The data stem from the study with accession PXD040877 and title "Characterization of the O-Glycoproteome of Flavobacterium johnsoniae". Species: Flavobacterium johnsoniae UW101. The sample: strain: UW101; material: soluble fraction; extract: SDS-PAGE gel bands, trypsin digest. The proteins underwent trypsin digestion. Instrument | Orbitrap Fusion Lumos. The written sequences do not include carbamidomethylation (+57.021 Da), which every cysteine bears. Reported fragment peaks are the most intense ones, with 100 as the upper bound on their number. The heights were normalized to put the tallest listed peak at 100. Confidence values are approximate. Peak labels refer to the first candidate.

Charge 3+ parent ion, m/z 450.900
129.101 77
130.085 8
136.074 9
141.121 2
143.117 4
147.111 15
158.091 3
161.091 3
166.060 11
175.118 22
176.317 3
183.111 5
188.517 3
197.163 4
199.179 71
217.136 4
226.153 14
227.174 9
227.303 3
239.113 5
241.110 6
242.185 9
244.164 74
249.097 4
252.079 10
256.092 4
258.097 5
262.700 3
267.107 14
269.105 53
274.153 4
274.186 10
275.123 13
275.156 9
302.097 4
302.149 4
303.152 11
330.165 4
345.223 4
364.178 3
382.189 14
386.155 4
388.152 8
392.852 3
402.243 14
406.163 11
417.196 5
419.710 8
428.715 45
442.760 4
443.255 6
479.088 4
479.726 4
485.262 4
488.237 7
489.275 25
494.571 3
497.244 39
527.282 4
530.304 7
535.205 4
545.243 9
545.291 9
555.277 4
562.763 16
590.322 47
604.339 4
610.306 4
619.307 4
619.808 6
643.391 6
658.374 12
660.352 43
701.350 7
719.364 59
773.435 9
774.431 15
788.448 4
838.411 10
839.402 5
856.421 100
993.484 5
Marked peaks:
  158.091 y1-17
  175.118 y1
  199.179 a2
  227.174 b2
  239.113 int. HE-28
  241.110 int. MH-28
  249.097 int. HE-18
  267.107 int. HE
  269.105 int. MH
  274.186 y2
  275.123 int. HH
  345.223 y3
  382.189 int. IMH
  402.243 y4
  406.163 int. MHH
  419.710 y8-18^2
  428.715 y8^2
  488.237 y9-18^2
  489.275 y5
  497.244 y9^2
  535.205 int. MHHE
  562.763 y10^2
  590.322 y6
  610.306 y11-18^2
  619.307 y11^2
  619.808 y11^2 isotope
  701.350 y7-18
  719.364 y7
  838.411 y8-18
  839.402 y8-17
  856.421 y8
  993.484 y9
Shortlist:
#1 LIMHHETSGAVR, 99%
Modified residues: none
Calculated mass: 1349.6874 Da
Intensity explained: 57%
Taxon: Flavobacterium johnsoniae
Measured neutral mass: 1349.678 Da